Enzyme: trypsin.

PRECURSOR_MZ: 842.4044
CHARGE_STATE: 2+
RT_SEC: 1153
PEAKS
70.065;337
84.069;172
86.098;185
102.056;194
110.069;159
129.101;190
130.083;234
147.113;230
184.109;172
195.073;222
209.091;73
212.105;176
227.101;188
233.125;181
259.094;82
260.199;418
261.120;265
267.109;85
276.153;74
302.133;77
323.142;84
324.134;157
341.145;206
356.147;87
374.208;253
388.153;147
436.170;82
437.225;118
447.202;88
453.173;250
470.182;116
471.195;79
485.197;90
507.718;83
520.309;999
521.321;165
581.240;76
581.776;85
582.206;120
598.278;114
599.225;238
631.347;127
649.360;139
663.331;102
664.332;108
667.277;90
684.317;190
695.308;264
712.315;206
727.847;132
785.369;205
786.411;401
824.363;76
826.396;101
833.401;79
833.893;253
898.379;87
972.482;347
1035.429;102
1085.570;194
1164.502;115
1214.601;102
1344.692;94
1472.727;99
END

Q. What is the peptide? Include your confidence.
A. NPEEELWHEPYLK
ID confidence: firm, 99%

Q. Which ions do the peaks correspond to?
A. 147.113 is y(1), 260.199 is y(2), 520.309 is y(4), 649.360 is y(5), 786.411 is y(6), 972.482 is y(7), 1085.570 is y(8), 1214.601 is y(9), 1472.727 is y(11), 785.369 is y(12)^2, 212.105 is b(2), 341.145 is b(3), 470.182 is b(4), 599.225 is b(5), 712.315 is b(6), 898.379 is b(7), 1035.429 is b(8), 1164.502 is b(9), 129.101 is y(1)-H2O, 130.083 is y(1)-NH3, 631.347 is y(5)-H2O, 663.331 is y(10)-H2O^2, 727.847 is y(11)-H2O^2, 195.073 is b(2)-NH3, 323.142 is b(3)-H2O, 453.173 is b(4)-NH3, 581.240 is b(5)-H2O, 582.206 is b(5)-NH3, 695.308 is b(6)-NH3, 184.109 is a(2), 684.317 is a(6), 833.401 is p-H2O^2, 833.893 is p-NH3^2, 209.091 is internal-PE-H2O, 227.101 is internal-PE, 233.125 is internal-PY-CO, 259.094 is internal-EE, 261.120 is internal-PY, 267.109 is internal-HE, 356.147 is internal-PEE, 374.208 is internal-PYL, 437.225 is internal-LWH, 598.278 is internal-PEEEL, 70.065 is imm. P, 86.098 is imm. L/I, 102.056 is imm. E, 110.069 is imm. H, 521.321 is y(4) 13C

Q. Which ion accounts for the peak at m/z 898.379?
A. At m/z 898.379: b(7), corresponding to the first 7 residues (NPEEELW), charge 1+.

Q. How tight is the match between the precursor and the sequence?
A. Error in ppm: +0.1 (calculated m/z 842.4043).

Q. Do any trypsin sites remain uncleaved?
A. None.